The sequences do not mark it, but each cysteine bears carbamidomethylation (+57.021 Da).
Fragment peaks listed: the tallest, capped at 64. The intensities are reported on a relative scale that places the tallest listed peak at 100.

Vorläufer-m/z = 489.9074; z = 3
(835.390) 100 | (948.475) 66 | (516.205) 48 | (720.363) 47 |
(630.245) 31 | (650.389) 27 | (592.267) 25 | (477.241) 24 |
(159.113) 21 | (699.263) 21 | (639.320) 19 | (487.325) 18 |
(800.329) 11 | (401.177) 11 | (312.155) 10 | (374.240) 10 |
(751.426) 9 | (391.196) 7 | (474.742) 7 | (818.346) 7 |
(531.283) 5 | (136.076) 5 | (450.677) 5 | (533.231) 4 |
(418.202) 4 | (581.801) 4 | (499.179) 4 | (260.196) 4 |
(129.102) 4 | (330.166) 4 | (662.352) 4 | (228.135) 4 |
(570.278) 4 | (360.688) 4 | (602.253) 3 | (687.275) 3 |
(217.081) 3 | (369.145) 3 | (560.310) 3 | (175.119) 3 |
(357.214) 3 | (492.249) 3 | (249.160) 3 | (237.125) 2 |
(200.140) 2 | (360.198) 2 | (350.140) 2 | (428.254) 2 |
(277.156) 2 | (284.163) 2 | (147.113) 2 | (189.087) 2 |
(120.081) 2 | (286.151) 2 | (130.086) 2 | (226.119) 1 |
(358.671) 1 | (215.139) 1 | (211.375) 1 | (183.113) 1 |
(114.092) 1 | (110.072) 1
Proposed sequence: REDDNSTYINIK
Confidence: 0.99
PTMs: none | Elemental formula: C61H98N18O24 | Intensity explained: 34% | Bond coverage: 10 of 11 | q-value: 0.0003 | Measured neutral mass: 1466.700 Da | Order not shown by the fragments: R1-E2
Annotation: [(516.205, "b4"), (630.245, "b5"), (650.389, "y5"), (699.263, "b6-H2O"), (487.325, "y4"), (401.177, "b3"), (374.240, "y3"), (751.426, "y6"), (391.196, "int(YIN)"), (136.076, "Y immonium"), (499.179, "b4-NH3"), (260.196, "y2"), (129.102, "y1-H2O"), (602.253, "a5"), (357.214, "y3-NH3"), (492.249, "int(TYIN)"), (350.140, "b6-H2O(2+)"), (147.113, "y1"), (286.151, "b2"), (130.086, "y1-NH3")]
Looks chimeric with: SVDTLLDKDSNTR, charge 3, m/z 488.58; its peaks: y1 175.119, y4 477.241, y5 592.267, y6 720.363, y7 835.390, y8 948.475

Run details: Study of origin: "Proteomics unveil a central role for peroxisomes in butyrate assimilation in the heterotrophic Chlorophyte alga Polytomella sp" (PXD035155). Species: Polytomella sp. SAG 198.80. Sample conditions: strain: SAG 198.80; material: cells; medium: HBP medium with butyrate (1 gC/L); time: exponential growth phase. Peptides were produced with trypsin as the protease. Spectrometer: Q Exactive HF.